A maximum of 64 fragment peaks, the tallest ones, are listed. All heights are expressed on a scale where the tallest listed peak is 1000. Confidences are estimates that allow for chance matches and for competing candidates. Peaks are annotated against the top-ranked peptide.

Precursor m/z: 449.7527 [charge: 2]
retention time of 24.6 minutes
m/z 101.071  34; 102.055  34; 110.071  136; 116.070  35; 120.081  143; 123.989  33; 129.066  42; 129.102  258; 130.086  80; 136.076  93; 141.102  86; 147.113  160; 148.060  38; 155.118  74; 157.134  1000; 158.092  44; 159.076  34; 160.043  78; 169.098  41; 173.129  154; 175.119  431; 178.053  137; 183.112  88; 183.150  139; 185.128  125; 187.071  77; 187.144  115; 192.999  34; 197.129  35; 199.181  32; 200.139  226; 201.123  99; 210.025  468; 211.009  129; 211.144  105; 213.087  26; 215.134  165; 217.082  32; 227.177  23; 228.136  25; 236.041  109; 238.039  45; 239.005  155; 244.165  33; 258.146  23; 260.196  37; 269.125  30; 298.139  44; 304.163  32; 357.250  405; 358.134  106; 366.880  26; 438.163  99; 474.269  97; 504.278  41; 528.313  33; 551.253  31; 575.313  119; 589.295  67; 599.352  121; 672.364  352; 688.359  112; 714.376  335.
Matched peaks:
129.102 y1-18
130.086 y1-17
147.113 y1
157.134 a2
185.128 b2
260.196 y2
269.125 internal GNP
357.250 y3
358.134 internal DAGN
528.313 y5
599.352 y6
714.376 y7
ID: AIDAGNPLK
Estimated confidence: 99%
Other possibilities: none in contention
Mods: none
Molecular formula: C39H67N11O13
Calculated mass: 897.4920 Da
Explained intensity: 36%
Cleavages seen: 6 of 8
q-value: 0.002
Source protein: Ras GTPase-activating-like protein IQGAP2 (Iqgap2, Q3UQ44)
Taxon: Mus musculus
Neutral mass: 897.491 Da
Peptide ends: one end was not made by the enzyme

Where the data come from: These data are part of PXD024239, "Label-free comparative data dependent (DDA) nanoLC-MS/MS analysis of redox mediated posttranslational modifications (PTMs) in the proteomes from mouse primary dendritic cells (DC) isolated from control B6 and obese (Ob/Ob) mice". Sample: Mus musculus. The study asks whether obesity and type 2 diabetes-like metabolic conditions increase glycation, glycoxidation and carbonylation of proteins in antigen presenting cells. Dendritic cells were isolated from leptin-deficient Ob/Ob mice and age-matched C57BL/6 controls in biological triplicates, and label-free bottom-up proteomics mapped redox-mediated post-translational modifications. The proteins underwent trypsin digestion. Instrument used: Q Exactive HF.